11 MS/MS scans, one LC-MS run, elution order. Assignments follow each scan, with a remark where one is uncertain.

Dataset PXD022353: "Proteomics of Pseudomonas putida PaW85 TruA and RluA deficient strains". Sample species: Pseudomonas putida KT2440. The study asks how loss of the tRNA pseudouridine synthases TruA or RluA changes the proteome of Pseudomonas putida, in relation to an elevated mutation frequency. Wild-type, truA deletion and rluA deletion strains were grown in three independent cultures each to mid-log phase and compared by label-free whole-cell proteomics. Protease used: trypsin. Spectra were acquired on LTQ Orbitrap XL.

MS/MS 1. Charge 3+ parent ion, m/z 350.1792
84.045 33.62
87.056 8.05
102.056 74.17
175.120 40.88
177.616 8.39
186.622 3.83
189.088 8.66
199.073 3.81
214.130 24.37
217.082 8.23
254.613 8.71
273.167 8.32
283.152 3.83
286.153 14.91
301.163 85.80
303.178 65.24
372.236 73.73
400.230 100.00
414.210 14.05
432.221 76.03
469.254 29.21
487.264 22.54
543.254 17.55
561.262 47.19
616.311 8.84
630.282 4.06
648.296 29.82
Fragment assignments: {"400.230": "b4", "301.163": "b3", "432.221": "y3", "102.056": "immonium E", "372.236": "a4", "303.178": "y2", "561.262": "y4", "175.120": "y1", "84.045": "immonium E-H2O", "648.296": "y5", "469.254": "b5-H2O", "214.130": "b2", "487.264": "b5", "543.254": "y4-H2O", "286.153": "y2-NH3", "414.210": "y3-H2O", "616.311": "b6", "189.088": "SE-CO internal", "273.167": "a3", "217.082": "SE internal", "630.282": "y5-H2O", "283.152": "b3-H2O", "199.073": "SE-H2O internal"}
Interpretation: RGSVSEEQR selected as M+1 (99%)

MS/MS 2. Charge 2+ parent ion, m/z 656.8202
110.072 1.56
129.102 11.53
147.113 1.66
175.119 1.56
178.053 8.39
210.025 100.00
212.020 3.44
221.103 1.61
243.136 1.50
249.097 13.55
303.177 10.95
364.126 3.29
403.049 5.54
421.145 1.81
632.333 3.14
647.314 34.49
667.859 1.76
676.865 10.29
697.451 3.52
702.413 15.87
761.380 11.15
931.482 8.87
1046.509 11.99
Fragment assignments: {"647.314": "parent-H2O²⁺", "249.097": "b2-NH3", "1046.509": "y10", "761.380": "y7", "303.177": "y3", "931.482": "y9", "364.126": "b3-NH3", "632.333": "y6", "421.145": "b4-NH3", "110.072": "immonium H", "175.119": "y1"}
Interpretation: QHDGIELTDAGR selected as M+1 (99%)

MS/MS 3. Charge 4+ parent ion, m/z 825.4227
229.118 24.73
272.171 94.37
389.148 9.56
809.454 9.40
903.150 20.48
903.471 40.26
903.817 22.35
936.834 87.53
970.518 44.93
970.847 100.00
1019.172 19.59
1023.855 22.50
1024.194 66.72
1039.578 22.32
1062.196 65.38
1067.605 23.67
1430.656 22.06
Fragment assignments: {"970.847": "y26³⁺ 13C", "936.834": "y25³⁺", "1024.194": "y27³⁺ 13C", "1062.196": "y28³⁺", "970.518": "y26³⁺", "229.118": "b2", "1067.605": "y19²⁺", "1023.855": "y27³⁺", "903.150": "y24³⁺", "389.148": "b3", "809.454": "y7"}
Interpretation: IDC(+57.02)TTDEDTLGGHFLHLLHGKKPSELHVK selected as M+1 (90%)

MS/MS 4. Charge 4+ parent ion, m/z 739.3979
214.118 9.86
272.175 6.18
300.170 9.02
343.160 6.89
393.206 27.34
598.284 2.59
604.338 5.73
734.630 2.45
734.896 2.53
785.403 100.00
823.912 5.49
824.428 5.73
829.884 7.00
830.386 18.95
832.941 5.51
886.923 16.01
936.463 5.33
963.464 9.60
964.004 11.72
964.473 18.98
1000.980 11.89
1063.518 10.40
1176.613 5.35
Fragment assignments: {"785.403": "y7", "393.206": "y7²⁺", "964.004": "b18²⁺", "300.170": "y8³⁺", "604.338": "b11²⁺", "824.428": "b16-NH3²⁺", "832.941": "b16²⁺", "823.912": "y15²⁺", "734.630": "parent-NH3⁴⁺"}
Interpretation: KLNLTVSSLNHVETGAFDKLPGHTFAR selected as M+2 (60%)

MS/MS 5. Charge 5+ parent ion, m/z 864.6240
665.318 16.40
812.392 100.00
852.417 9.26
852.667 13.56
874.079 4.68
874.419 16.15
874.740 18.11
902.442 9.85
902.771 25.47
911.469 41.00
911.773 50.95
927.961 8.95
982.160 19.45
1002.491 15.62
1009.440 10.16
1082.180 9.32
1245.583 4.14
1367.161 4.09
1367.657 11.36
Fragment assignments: {"812.392": "y6", "911.773": "b24³⁺", "911.469": "y7", "665.318": "y5", "874.419": "b23³⁺ 13C", "1367.657": "b24²⁺ 13C", "874.079": "b23³⁺", "1245.583": "y10", "1367.161": "b24²⁺"}
Interpretation: FC(+57.02)DTTFKETGVKPQIIVC(+57.02)DHADGLPLQGNYVFEDFVR selected as M+3 (60%)

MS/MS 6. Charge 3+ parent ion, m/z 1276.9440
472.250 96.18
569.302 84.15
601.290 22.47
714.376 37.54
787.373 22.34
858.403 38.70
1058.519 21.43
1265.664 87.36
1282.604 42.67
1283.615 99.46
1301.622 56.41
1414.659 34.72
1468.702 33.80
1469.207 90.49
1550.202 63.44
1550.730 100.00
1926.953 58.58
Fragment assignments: {"1283.615": "y11-H2O", "472.250": "y4", "1469.207": "y26²⁺ 13C", "1550.202": "y27²⁺", "1926.953": "y17", "1301.622": "y11", "858.403": "y7", "1468.702": "y26²⁺", "601.290": "y5", "787.373": "y6", "1058.519": "y9"}
Interpretation: LEAGMNLYGQDIDENHTPLTSNLGWSIAWEPAER selected as M+1 (85%)

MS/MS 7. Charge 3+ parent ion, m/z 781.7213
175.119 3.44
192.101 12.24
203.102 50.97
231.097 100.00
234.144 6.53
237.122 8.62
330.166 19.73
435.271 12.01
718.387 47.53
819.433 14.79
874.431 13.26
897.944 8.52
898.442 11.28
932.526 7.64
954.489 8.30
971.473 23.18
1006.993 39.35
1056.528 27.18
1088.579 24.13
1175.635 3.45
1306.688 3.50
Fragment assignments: {"231.097": "b2", "203.102": "a2", "718.387": "y6", "1006.993": "y17²⁺", "1056.528": "y18²⁺", "971.473": "y16²⁺", "330.166": "b3", "819.433": "y7", "435.271": "y3", "898.442": "y15²⁺ 13C", "897.944": "y15²⁺", "932.526": "y8", "1306.688": "y11", "1175.635": "y10", "175.119": "y1"}
Interpretation: TEVAFNSTWMDKLTPADFIR selected as M+1 (99%)

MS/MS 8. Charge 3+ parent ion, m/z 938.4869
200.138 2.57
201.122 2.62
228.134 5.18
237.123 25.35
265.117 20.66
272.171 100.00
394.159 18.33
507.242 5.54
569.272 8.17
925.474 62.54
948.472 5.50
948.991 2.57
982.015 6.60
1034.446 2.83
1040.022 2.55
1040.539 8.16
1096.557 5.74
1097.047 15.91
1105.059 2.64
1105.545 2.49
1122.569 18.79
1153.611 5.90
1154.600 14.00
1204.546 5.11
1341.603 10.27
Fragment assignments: {"272.171": "y2", "1154.600": "y21²⁺", "1040.539": "y19²⁺", "1153.611": "b11-H2O", "1096.557": "y20-NH3²⁺", "948.472": "y17²⁺", "1204.546": "y11", "1034.446": "y9", "1105.059": "y20²⁺", "201.122": "b2"}
Interpretation: SLFSAVELAPRDPILGLN(+0.98)EAFNADPR (40%); else SLFSAVELAPRDPILGLNEAFN(+0.98)ADPR (40%)
The peaks do not settle the modification site.

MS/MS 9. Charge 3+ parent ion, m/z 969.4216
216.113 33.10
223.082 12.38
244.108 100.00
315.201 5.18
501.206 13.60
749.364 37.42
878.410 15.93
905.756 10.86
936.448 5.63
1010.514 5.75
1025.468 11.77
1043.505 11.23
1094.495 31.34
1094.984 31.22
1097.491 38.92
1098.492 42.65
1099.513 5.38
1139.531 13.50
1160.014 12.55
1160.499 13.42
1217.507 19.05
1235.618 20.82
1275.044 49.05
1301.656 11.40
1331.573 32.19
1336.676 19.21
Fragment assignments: {"244.108": "b2", "1275.044": "y22²⁺", "749.364": "y7", "216.113": "a2", "1331.573": "y23²⁺", "1094.495": "y19²⁺", "1217.507": "y21²⁺", "878.410": "y8", "1139.531": "y10", "1160.014": "y20²⁺", "1025.468": "y9"}
Interpretation: GWLDDMSDDERADFLNFEGNAQGFR selected as M+1 (65%); else GWLDDMTDDERGDFLNFEGNAQGFR selected as M+1 (25%)
Different peptides fit this precursor.

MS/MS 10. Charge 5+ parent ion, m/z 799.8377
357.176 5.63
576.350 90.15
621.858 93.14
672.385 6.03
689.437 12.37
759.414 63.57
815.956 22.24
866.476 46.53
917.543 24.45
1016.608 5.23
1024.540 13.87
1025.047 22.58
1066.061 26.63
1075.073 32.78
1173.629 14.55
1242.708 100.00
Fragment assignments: {"1242.708": "y11", "621.858": "y11²⁺", "576.350": "y5", "759.414": "y14²⁺", "866.476": "y16²⁺", "1075.073": "b22²⁺", "1066.061": "b22-H2O²⁺", "917.543": "y8", "1025.047": "b21²⁺ 13C", "815.956": "y15²⁺", "1173.629": "b24-NH3²⁺", "1024.540": "b21²⁺", "689.437": "y6", "672.385": "y12²⁺", "357.176": "b4", "1016.608": "y9"}
Interpretation: AGEVGFIIASIKDIHGAPVGDTLTLSSTPEVEVLPGFKK selected as M+2 (90%)

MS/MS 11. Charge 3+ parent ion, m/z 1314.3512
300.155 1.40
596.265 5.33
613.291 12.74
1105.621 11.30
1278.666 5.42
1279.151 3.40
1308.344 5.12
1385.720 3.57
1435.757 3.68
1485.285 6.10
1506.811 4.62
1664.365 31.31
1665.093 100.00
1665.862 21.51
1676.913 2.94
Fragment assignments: {"1664.365": "y31²⁺", "613.291": "b6", "1105.621": "y11", "1278.666": "y24²⁺", "596.265": "b6-NH3", "1308.344": "parent-NH3³⁺", "1506.811": "y15", "1385.720": "y26²⁺", "1676.913": "y17", "300.155": "b3"}
Interpretation: LADANQPFDVVTLHEQLDKEGLSSQVGGLAYLAELAK selected as M+1 (60%)